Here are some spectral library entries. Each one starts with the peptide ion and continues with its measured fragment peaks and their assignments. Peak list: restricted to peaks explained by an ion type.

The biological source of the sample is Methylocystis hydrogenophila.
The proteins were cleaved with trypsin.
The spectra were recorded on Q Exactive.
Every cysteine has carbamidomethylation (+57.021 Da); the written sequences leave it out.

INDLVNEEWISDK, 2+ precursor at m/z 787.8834
129.102 ... 6.5 y1-H2O, 130.086 ... 5.7 y1-NH3,
147.113 ... 12.8 y1, 159.091 ... 4.6 imm. W,
183.113 ... 8.8 internal IS-H2O, 185.165 ... 2.6 internal LV-CO,
200.139 ... 5.3 a2, 201.124 ... 4.3 internal IS,
202.082 ... 2.3 internal ND-CO, 211.108 ... 9.6 b2-NH3,
213.160 ... 3.4 internal LV, 228.134 ... 20.4 b2,
229.118 ... 6.4 internal DL, 230.077 ... 12.1 internal ND,
244.092 ... 4.8 internal NE, 262.140 ... 6.3 y2,
315.168 ... 4.1 a3, 325.150 ... 3.7 b3-H2O,
326.135 ... 8.0 b3-NH3, 328.186 ... 2.7 internal DLV,
343.161 ... 100.0 b3, 349.172 ... 38.3 y3,
373.136 ... 6.5 internal NEE, 428.250 ... 10.5 a4,
439.220 ... 5.3 b4-NH3, 442.229 ... 16.5 internal NDLV,
456.246 ... 12.4 b4, 462.256 ... 18.4 y4,
472.202 ... 2.3 internal VNEE, 527.321 ... 2.6 a5,
555.315 ... 3.1 b5, 559.215 ... 7.2 internal NEEW,
648.335 ... 18.9 y5, 777.378 ... 14.4 y6,
888.412 ... 3.1 y7-H2O, 906.419 ... 11.3 y7,
1002.456 ... 2.5 y8-H2O, 1003.439 ... 5.7 y8-NH3,
1020.463 ... 69.2 y8, 1101.526 ... 2.3 y9-H2O,
1102.513 ... 2.7 y9-NH3, 1119.532 ... 48.3 y9,
1232.618 ... 15.6 y10, 1347.643 ... 26.6 y11,
1461.693 ... 8.9 y12
Posterior probability: 0.90

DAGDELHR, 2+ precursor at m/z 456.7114
84.045 ... 10.9 imm. E-H2O, 86.097 ... 12.9 imm. L/I,
88.040 ... 17.6 a1, 101.071 ... 6.9 internal AG-CO,
102.056 ... 6.8 imm. E, 110.072 ... 31.9 imm. H,
112.087 ... 5.6 imm. R-NH3, 129.066 ... 6.3 internal AG,
158.093 ... 1.4 y1-NH3, 159.077 ... 100.0 a2,
173.056 ... 1.9 internal GD, 175.119 ... 36.1 y1,
187.071 ... 55.1 b2, 216.098 ... 1.9 a3,
223.155 ... 4.9 internal LH-CO, 226.082 ... 1.3 b3-H2O,
244.092 ... 10.3 b3, 245.077 ... 1.2 internal DE,
251.150 ... 5.4 internal LH, 268.651 ... 5.4 y4-H2O^2,
277.656 ... 2.3 y4^2, 302.100 ... 1.6 internal GDE,
312.178 ... 17.7 y2, 335.170 ... 6.4 y5^2,
359.119 ... 4.6 b4, 363.680 ... 31.5 y6^2,
390.190 ... 3.4 y7-H2O^2, 399.199 ... 25.8 y7^2,
425.262 ... 19.7 y3, 447.706 ... 7.1 precursor-H2O^2,
488.164 ... 1.9 b5, 536.297 ... 1.7 y4-H2O,
554.305 ... 25.6 y4, 669.332 ... 14.7 y5,
708.341 ... 1.4 y6-H2O, 726.352 ... 61.3 y6
Posterior probability: 0.99

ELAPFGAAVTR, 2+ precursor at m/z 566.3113
84.045 ... 4.4 imm. E-H2O, 86.097 ... 47.2 imm. L/I,
101.072 ... 2.6 internal GA-CO, 102.055 ... 8.3 a1,
120.081 ... 10.5 imm. F, 129.066 ... 4.0 internal GA,
141.102 ... 7.3 internal AP-CO, 143.119 ... 1.4 internal AV-CO,
157.134 ... 2.7 internal LA-CO, 169.098 ... 8.0 internal AP,
171.114 ... 1.4 internal AV, 173.129 ... 39.7 internal VT-CO,
175.119 ... 11.2 y1, 185.129 ... 3.1 internal LA,
201.123 ... 20.8 internal VT, 215.139 ... 54.0 a2,
217.134 ... 32.7 internal PF-CO, 225.123 ... 11.1 b2-H2O,
243.134 ... 49.2 b2, 245.128 ... 15.1 internal PF,
272.162 ... 2.7 internal AVT, 276.167 ... 4.8 y2,
296.161 ... 5.3 b3-H2O, 302.151 ... 5.1 internal PFG,
314.172 ... 5.9 b3, 316.168 ... 2.6 internal APF,
361.203 ... 2.9 y7^2, 373.188 ... 3.6 internal APFG,
375.238 ... 4.8 y3, 393.214 ... 1.3 b4-H2O,
409.730 ... 92.3 y8^2, 444.224 ... 3.7 internal PFGAA,
445.249 ... 13.1 y9^2, 446.272 ... 13.9 y4,
517.308 ... 6.7 y5, 574.332 ... 70.8 y6,
721.399 ... 40.7 y7, 800.443 ... 2.3 y8-H2O,
801.432 ... 3.6 y8-NH3, 818.451 ... 100.0 y8,
889.490 ... 23.9 y9
Posterior probability: 0.99

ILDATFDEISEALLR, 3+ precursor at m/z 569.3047
120.081 ... 17.7 imm. F, 159.077 ... 2.2 internal DA-CO,
175.119 ... 16.5 y1, 185.129 ... 2.2 internal AL,
187.071 ... 1.9 internal DA, 189.088 ... 7.0 internal SE-CO,
199.181 ... 16.5 a2, 217.082 ... 7.8 internal SE,
221.129 ... 3.3 internal TF-CO, 227.175 ... 9.6 b2,
229.119 ... 1.6 internal LD, 245.077 ... 6.2 internal DE,
249.124 ... 1.6 internal TF, 263.102 ... 6.5 internal FD,
270.109 ... 2.7 internal DAT-H2O, 271.177 ... 2.6 y2-NH3,
288.119 ... 9.9 internal DAT, 288.202 ... 10.2 y2,
342.203 ... 7.6 b3, 358.163 ... 1.9 internal DEI,
364.151 ... 2.1 internal TFD, 392.143 ... 2.6 internal FDE,
401.203 ... 6.2 internal LDAT, 401.289 ... 15.2 y3,
413.242 ... 1.8 b4, 435.186 ... 1.6 internal DATF,
472.324 ... 42.3 y4, 493.194 ... 2.0 internal TFDE,
496.276 ... 3.1 b5-H2O, 514.288 ... 3.2 b5,
601.366 ... 25.3 y5, 661.354 ... 2.0 b6,
670.391 ... 2.9 y6-H2O, 688.399 ... 100.0 y6,
776.383 ... 7.9 b7, 801.481 ... 11.4 y7,
887.411 ... 3.0 b8-H2O, 905.427 ... 8.7 b8,
930.523 ... 5.4 y8, 1045.555 ... 8.8 y9
Posterior probability: 0.99

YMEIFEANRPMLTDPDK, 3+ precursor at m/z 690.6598
147.113 ... 16.9 y1, 185.092 ... 1.9 internal DP-CO,
197.129 ... 4.2 internal LT-H2O, 213.087 ... 8.6 internal DP,
215.139 ... 11.8 internal LT, 233.096 ... 3.0 internal ME-CO,
233.165 ... 2.4 internal IF-CO, 243.134 ... 5.4 internal EI,
244.130 ... 1.9 y2-H2O, 249.123 ... 1.6 internal FE-CO,
261.090 ... 10.2 internal ME, 261.159 ... 1.8 internal IF,
262.140 ... 10.1 y2, 267.116 ... 85.0 a2,
277.118 ... 4.8 internal FE, 295.111 ... 31.7 b2,
341.183 ... 6.9 y3-H2O, 359.193 ... 100.0 y3,
372.191 ... 1.6 internal EIF-H2O, 374.175 ... 3.6 internal MEI,
390.203 ... 2.0 internal EIF, 396.161 ... 1.7 a3,
424.154 ... 28.6 b3, 474.220 ... 5.1 y4,
509.245 ... 2.2 a4, 537.240 ... 2.0 b4,
558.263 ... 1.5 internal PMLTD, 575.267 ... 5.6 y5,
593.799 ... 2.4 y10^2, 629.317 ... 13.4 y11^2,
684.838 ... 1.4 y12-H2O^2, 688.349 ... 3.2 y6,
693.838 ... 13.9 y12^2, 758.864 ... 2.0 y13-NH3^2,
767.372 ... 49.8 y13^2, 823.914 ... 28.7 y14^2,
879.430 ... 9.5 y15-H2O^2, 888.436 ... 60.0 y15^2,
916.446 ... 6.3 y8, 953.957 ... 16.9 y16^2,
1240.597 ... 2.6 y11-NH3, 1257.633 ... 2.9 y11,
1258.634 ... 3.0 y11 13C
Posterior probability: 0.99

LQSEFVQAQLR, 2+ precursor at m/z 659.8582
101.071 ... 6.2 imm. Q, 102.056 ... 4.3 imm. E,
120.081 ... 9.4 imm. F, 175.119 ... 19.8 y1,
189.087 ... 3.0 internal SE-CO, 214.156 ... 5.4 a2,
216.099 ... 4.5 internal QS, 217.083 ... 4.2 internal SE,
225.123 ... 19.6 b2-NH3, 228.134 ... 7.2 internal VQ,
242.150 ... 49.7 b2, 288.203 ... 3.9 y2,
311.173 ... 4.8 b3-H2O, 327.131 ... 4.0 internal QSE-H2O,
329.182 ... 9.8 b3, 345.142 ... 3.2 internal QSE,
364.153 ... 5.5 internal SEF, 416.262 ... 7.1 y3,
440.216 ... 4.3 b4-H2O, 487.300 ... 17.0 y4,
594.310 ... 14.2 y10-H2O^2, 598.337 ... 5.6 y5-NH3,
615.359 ... 35.0 y5, 714.426 ... 31.8 y6,
861.494 ... 51.6 y7, 990.537 ... 21.3 y8,
1059.557 ... 4.4 y9-H2O, 1077.569 ... 100.0 y9
Posterior probability: 0.99